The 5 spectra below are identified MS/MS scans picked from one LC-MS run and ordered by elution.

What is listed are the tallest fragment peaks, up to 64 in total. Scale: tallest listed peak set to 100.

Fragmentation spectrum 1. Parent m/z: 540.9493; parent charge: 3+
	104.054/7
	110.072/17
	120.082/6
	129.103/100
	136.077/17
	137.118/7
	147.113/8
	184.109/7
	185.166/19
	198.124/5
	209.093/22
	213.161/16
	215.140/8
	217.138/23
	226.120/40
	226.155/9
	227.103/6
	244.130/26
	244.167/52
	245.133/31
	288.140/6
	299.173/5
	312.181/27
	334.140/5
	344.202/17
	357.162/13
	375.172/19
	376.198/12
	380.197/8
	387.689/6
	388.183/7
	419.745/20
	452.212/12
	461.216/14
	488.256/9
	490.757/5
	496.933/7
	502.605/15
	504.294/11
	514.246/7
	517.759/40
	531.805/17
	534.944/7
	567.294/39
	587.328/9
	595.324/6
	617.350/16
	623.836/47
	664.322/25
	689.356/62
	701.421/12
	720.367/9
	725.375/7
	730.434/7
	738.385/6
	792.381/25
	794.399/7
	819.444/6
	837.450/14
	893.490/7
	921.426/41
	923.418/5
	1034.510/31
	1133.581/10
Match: DKMLVIEQC[+57.0215]KNSR (99%)
Elemental formula: C66H117N21O22S2 | Mass error: +8.5 ppm | Bond coverage: 10 of 12 | Taxon: Homo sapiens | Neutral mass: 1619.826 Da | Order not fixed by the main ion series: N11-R13
Annotation:
376.198 y3
504.294 y4
664.322 y5
792.381 y6
921.426 y7
461.216 y7^2
1034.510 y8
517.759 y8^2
1133.581 y9
567.294 y9^2
623.836 y10^2
689.356 y11^2
502.605 y12^3
244.130 b2
375.172 b3
488.256 b4
587.328 b5
387.689 y6-H2O^2
388.183 y6-NH3^2
452.212 y7-H2O^2
226.120 b2-H2O
227.103 b2-NH3
357.162 b3-H2O
534.944 prec-H2O^3
185.166 internal-LV-CO
213.161 internal-LV
217.138 internal-ML-CO
245.133 internal-ML
344.202 internal-MLV
104.054 immonium M

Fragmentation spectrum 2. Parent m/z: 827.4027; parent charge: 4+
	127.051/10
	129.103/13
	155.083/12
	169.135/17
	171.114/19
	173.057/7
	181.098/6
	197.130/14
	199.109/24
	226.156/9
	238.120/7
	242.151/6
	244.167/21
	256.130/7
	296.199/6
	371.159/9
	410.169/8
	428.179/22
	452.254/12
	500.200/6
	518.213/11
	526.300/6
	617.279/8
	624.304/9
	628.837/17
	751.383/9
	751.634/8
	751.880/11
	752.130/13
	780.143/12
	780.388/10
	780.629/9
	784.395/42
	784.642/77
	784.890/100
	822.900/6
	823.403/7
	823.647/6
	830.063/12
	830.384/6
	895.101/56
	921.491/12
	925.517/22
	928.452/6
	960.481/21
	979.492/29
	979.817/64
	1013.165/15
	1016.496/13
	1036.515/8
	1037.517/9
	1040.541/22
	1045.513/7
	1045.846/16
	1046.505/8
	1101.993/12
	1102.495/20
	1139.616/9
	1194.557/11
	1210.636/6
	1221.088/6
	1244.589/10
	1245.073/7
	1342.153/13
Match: GDPTGPVPVVGKGEEEEEEDGMRLC[+57.0215]LPANPK (90%)
Elemental formula: C139H224N38O51S2 | Mass error: +8.2 ppm | Bond coverage: 10 of 30 | Taxon: Homo sapiens | Neutral mass: 3305.582 Da | Order not fixed by the main ion series: G1-D2, P6-V7, P8-V10, G11-K12, G13-D20, G21-L26, P27-N29, P30-K31
Annotation:
244.167 y2
526.300 y5
628.837 y11^2
1101.993 y19^2
1194.557 y21^2
1342.153 y24^2
895.101 y24^3
960.481 y26^3
979.492 y27^3
1013.165 y28^3
1045.513 y29^3
784.395 y29^4
173.057 b2
371.159 b4
428.179 b5
624.304 b7
129.103 y1-H2O
226.156 y2-H2O
410.169 b5-H2O
822.900 prec-H2O^4
238.120 internal-PTG-H2O
256.130 internal-PTG
296.199 internal-VPV
452.254 internal-PTGPV
784.642 y29^4 13C
784.890 y29^4 13C2
1045.846 y29^3 13C
1102.495 y19^2 13C
Probable second peptide in the scan: TSEEAVDPLGNYMVK, charge 2, m/z 826.90; its peaks: b5 518.213, b6 617.279, y8 921.491, y9 1036.515

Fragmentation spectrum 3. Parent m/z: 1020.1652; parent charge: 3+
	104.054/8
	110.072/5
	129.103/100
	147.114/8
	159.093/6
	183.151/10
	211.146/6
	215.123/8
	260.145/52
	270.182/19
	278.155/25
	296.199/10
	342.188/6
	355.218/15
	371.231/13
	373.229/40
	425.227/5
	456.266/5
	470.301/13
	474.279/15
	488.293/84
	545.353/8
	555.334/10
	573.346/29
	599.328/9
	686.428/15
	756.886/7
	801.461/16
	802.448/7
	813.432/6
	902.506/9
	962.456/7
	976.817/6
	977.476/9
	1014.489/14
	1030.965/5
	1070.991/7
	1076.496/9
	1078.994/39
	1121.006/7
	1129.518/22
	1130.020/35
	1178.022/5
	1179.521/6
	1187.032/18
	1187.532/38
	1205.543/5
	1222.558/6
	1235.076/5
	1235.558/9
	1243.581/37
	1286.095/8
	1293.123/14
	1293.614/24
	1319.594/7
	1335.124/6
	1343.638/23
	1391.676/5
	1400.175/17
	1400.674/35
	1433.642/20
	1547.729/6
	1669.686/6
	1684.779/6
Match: MKLTVIDTPGFGDHINNENC[+57.0215]WQPIMK (99%)
Elemental formula: C134H208N36O40S3 | Mass error: +7.4 ppm | Bond coverage: 16 of 25 | Taxon: Homo sapiens | Neutral mass: 3057.474 Da | Order not fixed by the main ion series: M1-K2, P9-H14, C20-Q22, P23-I24
Annotation:
147.114 y1
278.155 y2
488.293 y4
962.456 y7
1076.496 y8
1205.543 y9
1319.594 y10
1433.642 y11
1078.994 y18^2
1129.518 y19^2
1187.032 y20^2
1243.581 y21^2
1293.123 y22^2
1343.638 y23^2
1400.175 y24^2
260.145 b2
373.229 b3
474.279 b4
573.346 b5
686.428 b6
801.461 b7
902.506 b8
756.886 b14^2
813.432 b15^2
1286.095 b22^2
129.103 y1-H2O
599.328 y5-NH3
1187.532 y9-H2O
1121.006 y19-NH3^2
1178.022 y20-H2O^2
1235.076 y21-NH3^2
1335.124 y23-NH3^2
1391.676 y24-NH3^2
355.218 b3-H2O
456.266 b4-H2O
555.334 b5-H2O
545.353 a5
1014.489 prec-NH3^3
183.151 internal-PI-CO
211.146 internal-PI
342.188 internal-PIM
104.054 immonium M
110.072 immonium H
159.093 immonium W
1130.020 y19^2 13C
1293.614 y22^2 13C
1400.674 y24^2 13C

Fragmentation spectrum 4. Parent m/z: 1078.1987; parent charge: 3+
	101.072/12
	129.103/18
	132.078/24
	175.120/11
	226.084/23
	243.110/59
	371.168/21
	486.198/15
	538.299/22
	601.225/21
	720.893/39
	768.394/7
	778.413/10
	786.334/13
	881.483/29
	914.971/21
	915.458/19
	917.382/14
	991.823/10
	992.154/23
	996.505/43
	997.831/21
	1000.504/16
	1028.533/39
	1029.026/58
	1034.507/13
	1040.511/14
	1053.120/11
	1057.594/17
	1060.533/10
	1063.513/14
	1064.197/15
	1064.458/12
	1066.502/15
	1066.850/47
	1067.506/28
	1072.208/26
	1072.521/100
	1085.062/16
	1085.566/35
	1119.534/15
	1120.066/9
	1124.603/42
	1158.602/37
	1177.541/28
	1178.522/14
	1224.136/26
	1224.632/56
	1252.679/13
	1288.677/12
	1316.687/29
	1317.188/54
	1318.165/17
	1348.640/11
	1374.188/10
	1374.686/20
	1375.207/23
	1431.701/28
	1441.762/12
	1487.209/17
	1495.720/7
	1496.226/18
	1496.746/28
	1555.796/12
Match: NQQDDGKMFIGGLSWDTSKKDLTEYLSR (99%)
Elemental formula: C140H218N38O48S | Mass error: +7.3 ppm | Bond coverage: 18 of 27 | Taxon: Homo sapiens | Neutral mass: 3231.574 Da | Order not fixed by the main ion series: N1-Q2, G6-K7, G11-L13, S14-W15, T17-S18, T23-E24, Y25-S27
Annotation:
175.120 y1
538.299 y4
768.394 y6
881.483 y7
996.505 y8
1124.603 y9
1252.679 y10
720.893 y12^2
1555.796 y13
778.413 y13^2
914.971 y15^2
1028.533 y18^2
1085.062 y19^2
1158.602 y20^2
1224.136 y21^2
1316.687 y23^2
1374.188 y24^2
1431.701 y25^2
1495.720 y26^2
243.110 b2
371.168 b3
486.198 b4
601.225 b5
786.334 b7
917.382 b8
1064.458 b9
1177.541 b10
1487.209 y26-NH3^2
226.084 b2-NH3
1072.208 prec-H2O^3
1072.521 prec-NH3^3
101.072 immonium Q
1085.566 y19^2 13C
1224.632 y21^2 13C
1317.188 y23^2 13C
1374.686 y24^2 13C
1496.226 y26^2 13C

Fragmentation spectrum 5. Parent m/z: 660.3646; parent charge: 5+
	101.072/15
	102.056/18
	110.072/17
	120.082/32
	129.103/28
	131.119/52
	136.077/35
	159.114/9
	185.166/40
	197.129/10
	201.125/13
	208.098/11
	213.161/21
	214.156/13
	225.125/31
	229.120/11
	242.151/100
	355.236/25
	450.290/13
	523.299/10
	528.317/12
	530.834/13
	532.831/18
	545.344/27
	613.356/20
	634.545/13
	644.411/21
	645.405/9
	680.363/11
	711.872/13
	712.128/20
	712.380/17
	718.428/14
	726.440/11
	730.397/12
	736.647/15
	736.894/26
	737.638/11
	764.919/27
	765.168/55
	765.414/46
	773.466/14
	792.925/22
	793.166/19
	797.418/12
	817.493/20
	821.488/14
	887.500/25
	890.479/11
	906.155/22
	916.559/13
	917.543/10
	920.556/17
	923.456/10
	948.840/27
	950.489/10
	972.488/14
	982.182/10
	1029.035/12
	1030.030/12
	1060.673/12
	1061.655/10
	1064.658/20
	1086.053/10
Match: LQLVEAEC[+57.0215]KIQDLEHHLGLALNEVQAAKK (90%)
Elemental formula: C144H241N41O45S | Mass error: +9.5 ppm | Bond coverage: 8 of 28 | Taxon: Homo sapiens | Neutral mass: 3296.787 Da | Order not fixed by the main ion series: L1-Q2, E5-H16, G18-L21, N22-E23, Q25-K29
Annotation:
545.344 y5
644.411 y6
887.500 y8
948.840 y25^3
242.151 b2
355.236 b3
972.488 b16^2
1029.035 b17^2
129.103 y1-H2O
528.317 y5-NH3
225.125 b2-NH3
765.414 b7-H2O
214.156 a2
101.072 immonium Q
102.056 immonium E
110.072 immonium H

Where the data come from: Origin (species): Homo sapiens. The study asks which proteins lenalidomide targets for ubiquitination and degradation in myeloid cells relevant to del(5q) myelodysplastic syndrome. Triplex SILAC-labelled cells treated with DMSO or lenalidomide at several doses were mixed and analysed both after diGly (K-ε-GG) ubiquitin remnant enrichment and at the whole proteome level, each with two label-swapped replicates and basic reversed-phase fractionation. Sample conditions: extract: whole proteome; method: triplex SILAC (light/medium/heavy), basic reversed-phase fractionation, Q Exactive; silac mix: light DMSO, medium lenalidomide 1 uM, heavy lenalidomide 10 uM; fraction: 20. Digestion protease: trypsin. Ions fragmented via HCD.